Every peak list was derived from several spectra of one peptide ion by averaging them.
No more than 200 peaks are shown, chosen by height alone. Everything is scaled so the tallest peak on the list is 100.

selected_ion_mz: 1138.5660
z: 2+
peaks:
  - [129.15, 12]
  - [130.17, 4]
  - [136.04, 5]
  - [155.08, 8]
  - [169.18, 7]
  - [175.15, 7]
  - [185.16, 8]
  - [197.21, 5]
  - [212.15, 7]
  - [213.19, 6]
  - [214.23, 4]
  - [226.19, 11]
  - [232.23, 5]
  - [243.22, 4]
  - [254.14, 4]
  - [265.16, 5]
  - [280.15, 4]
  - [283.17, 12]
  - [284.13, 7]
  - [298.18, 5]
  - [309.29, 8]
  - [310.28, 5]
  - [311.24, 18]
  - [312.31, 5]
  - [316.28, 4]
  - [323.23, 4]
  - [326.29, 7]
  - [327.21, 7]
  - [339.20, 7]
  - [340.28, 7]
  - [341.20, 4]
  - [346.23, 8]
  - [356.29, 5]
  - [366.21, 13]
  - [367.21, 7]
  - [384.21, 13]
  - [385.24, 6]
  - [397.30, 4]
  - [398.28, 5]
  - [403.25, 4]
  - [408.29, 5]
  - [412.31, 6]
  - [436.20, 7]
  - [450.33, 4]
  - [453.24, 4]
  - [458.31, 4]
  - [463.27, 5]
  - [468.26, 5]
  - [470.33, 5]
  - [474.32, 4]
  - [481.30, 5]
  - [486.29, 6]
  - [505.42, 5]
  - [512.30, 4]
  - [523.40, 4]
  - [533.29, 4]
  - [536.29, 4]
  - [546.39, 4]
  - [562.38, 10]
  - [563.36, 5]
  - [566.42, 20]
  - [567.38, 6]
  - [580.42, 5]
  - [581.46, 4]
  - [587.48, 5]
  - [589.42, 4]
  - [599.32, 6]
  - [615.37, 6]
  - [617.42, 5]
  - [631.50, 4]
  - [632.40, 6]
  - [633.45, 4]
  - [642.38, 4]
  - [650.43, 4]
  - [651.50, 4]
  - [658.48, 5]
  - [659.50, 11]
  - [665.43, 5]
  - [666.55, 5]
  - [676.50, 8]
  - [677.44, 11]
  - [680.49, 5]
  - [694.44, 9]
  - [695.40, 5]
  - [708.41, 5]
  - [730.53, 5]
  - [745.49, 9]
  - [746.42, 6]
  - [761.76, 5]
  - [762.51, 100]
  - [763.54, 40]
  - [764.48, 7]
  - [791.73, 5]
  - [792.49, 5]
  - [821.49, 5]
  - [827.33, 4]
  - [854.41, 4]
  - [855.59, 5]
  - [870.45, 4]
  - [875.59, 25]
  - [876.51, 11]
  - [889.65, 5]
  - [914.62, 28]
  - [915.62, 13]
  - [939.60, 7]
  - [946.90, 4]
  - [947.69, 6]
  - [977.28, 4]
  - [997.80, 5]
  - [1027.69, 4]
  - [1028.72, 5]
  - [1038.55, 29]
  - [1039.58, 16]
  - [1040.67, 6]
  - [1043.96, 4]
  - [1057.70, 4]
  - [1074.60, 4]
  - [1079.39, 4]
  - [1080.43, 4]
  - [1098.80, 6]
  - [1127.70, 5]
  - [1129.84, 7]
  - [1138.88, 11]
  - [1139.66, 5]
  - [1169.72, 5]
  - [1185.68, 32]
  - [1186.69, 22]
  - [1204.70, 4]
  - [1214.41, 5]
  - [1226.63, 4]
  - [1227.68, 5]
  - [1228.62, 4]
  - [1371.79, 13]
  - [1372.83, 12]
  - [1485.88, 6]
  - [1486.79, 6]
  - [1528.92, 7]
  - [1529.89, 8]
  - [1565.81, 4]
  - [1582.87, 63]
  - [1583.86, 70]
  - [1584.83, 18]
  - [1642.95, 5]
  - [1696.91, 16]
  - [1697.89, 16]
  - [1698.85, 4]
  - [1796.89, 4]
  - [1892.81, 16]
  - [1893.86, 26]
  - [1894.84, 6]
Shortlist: {"GPQTPVNPNWFYLPVGYNGR": "near certain, 99%"}
PTMs: none
Elemental formula: C107H150N28O28
Calculated monoisotopic mass: 2275.1174 Da
Share of listed intensity explained: 49%
Backbone bonds with an ion: 17 of 19
Order not shown by the fragments: G1-P2, G16-Y17
Fragment ions: b2 at 155.08; y1 at 175.15; y2 at 232.23; b3-H2O at 265.16; b3 at 283.17; y3 at 346.23; a4 at 356.29; b4-H2O at 366.21; b4 at 384.21; a5 at 453.24; b5-H2O at 463.27; b5 at 481.30; b6-H2O at 562.38; y5 at 566.42; y5 iso1 at 567.38; b6 at 580.42; y6 at 665.43; b7-H2O at 676.50; b7-NH3 at 677.44; b7 at 694.44; b7 iso1 at 695.40; y7-NH3 at 745.49; y7 at 762.51; y7 iso1 at 763.54; y8 at 875.59; y8 iso1 at 876.51; y9 at 1038.55; y9 iso1 at 1039.58; b10-NH3 at 1074.60; y10 at 1185.68; y10 iso1 at 1186.69; y11 at 1371.79; y11 iso1 at 1372.83; y12 at 1485.88; y13-NH3 at 1565.81; y13 at 1582.87; a14 at 1583.86; y14 at 1696.91; y14 iso1 at 1697.89

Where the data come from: Sample from Zea mays. Fragmentation technique: HCD. MS2 resolution: low (0.5 m/z tolerance).